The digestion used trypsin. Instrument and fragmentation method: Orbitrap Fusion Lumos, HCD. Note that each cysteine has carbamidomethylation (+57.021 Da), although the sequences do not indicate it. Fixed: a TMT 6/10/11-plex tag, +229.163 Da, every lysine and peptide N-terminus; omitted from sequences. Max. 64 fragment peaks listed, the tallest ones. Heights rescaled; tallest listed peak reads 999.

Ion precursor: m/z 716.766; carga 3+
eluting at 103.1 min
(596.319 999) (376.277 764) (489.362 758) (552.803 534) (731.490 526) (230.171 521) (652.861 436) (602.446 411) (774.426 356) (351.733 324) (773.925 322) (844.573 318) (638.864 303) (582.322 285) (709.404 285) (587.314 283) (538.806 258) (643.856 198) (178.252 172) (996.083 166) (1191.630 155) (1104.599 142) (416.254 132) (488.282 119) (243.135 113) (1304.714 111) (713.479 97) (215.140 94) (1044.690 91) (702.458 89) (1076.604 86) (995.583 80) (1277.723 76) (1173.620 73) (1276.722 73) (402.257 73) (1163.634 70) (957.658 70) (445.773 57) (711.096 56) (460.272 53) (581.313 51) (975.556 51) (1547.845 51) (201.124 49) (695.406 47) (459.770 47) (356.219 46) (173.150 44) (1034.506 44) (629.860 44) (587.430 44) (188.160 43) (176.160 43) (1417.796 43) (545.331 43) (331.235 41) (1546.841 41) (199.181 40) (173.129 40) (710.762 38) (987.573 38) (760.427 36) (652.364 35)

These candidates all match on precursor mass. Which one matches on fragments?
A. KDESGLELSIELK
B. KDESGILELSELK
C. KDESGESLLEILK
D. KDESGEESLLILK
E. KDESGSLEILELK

Candidate C: KDESGESLLEILK.

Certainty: secure
Ion assignments: int SL-CO 173.13 | int SL 201.12 | int LE-CO 215.14 | intact tag 230.17 | int LE 243.14 | b2++ 351.73 | int LLE 356.22 | y1+ 376.28 | b3++ 416.25 | b4++ 459.77 | b4++ M+1 460.27 | b5++ 488.28 | y2+ 489.36 | b6++ 552.80 | b7-H2O++ 587.31 | b1+ 587.43 | b7++ 596.32 | y3+ 602.45 | b8-H2O++ 643.86 | b8++ 652.86 | b2+ 702.46 | b9++ 709.40 | prec-H2O+++ 710.76 | prec-NH3+++ 711.10 | y4-H2O+ 713.48 | y4+ 731.49 | b10++ 773.93 | b10++ M+1 774.43 | y5+ 844.57 | y6+ 957.66 | b5+ 975.56 | y7+ 1044.69 | a6+ 1076.60 | b6+ 1104.60 | a7+ 1163.63 | b7-H2O+ 1173.62 | b7+ 1191.63 | a8+ 1276.72 | a8+ M+1 1277.72 | b8+ 1304.71 | b9+ 1417.80 | b10+ 1546.84 | b10+ M+1 1547.85